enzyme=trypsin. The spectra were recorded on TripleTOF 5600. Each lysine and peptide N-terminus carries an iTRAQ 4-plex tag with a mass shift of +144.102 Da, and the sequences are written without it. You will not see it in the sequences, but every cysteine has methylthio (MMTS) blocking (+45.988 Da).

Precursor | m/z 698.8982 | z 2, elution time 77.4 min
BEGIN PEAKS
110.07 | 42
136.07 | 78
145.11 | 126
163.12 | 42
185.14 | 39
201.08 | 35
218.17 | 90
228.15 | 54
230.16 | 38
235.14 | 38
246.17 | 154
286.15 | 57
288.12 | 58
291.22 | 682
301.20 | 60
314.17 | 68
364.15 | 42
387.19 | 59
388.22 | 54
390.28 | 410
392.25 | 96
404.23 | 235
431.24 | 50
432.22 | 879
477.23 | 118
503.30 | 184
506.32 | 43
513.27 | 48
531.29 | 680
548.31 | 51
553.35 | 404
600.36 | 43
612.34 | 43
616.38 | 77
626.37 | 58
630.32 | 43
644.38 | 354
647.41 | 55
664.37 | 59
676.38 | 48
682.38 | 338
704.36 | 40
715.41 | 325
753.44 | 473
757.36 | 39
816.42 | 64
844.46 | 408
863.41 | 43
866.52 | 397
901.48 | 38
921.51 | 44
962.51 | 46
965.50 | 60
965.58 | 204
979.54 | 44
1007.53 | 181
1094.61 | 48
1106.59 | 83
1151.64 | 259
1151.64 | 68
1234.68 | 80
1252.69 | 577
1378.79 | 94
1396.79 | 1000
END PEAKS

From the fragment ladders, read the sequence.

Precursor at m/z 698.8982 and 2+, hence neutral mass 1395.782 Da.

Reading from the C-terminal end, the y series starts at water plus a proton (19.018):
y1 291.22: +272.20 = K(+144.10)
y2 390.28: +99.06 = V
y3 553.35: +163.07 = Y
y4 682.38: +129.03 = E
y5 753.44: +71.06 = A
y6 866.52: +113.08 = L/I
y7 965.58: +99.06 = V
y8 1094.61: +129.03 = E
y9 1151.64: +57.03 = G
Taking the last y ion from MH+ leaves 245.15 = T with the terminal +144.10

b series read N-terminus first; origin at a proton (1.007):
b ion 432.22: +431.21 = a gap that may be T + W, after taking off the terminal +144.10 (this step gives no order)
b ion 531.29: +99.07 = V
b ion 644.38: +113.09 = L/I
b ion 715.41: +71.03 = A
b ion 844.46: +129.05 = E
b ion 1007.53: +163.07 = Y
b ion 1106.59: +99.06 = V
Difference between MH+ less water and the last b ion: 272.19 = K(+144.10)

So the match is TGEVLAEYVK, and its mass works out to 1395.785 Da. The ladders do not distinguish L from I.

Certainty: 0.99
Peak assignments: y1 = 291.22; y2 = 390.28; y3 = 553.35; y4 = 682.38; y5 = 753.44; y6 = 866.52; y7 = 965.58; y8 = 1094.61; y9 = 1151.64; b3 = 432.22; b4 = 531.29; b5 = 644.38; b6 = 715.41; b7 = 844.46; b8 = 1007.53; b9 = 1106.59; y4-H2O = 664.37; b4-H2O = 513.27; b5-H2O = 626.37; a3 = 404.23; a4 = 503.30; a5 = 616.38; precursor = 1396.79; internal-LAE = 314.17; internal-AEY = 364.15; internal-LAEY = 477.23; imm(Y) = 136.07; tag ion = 145.11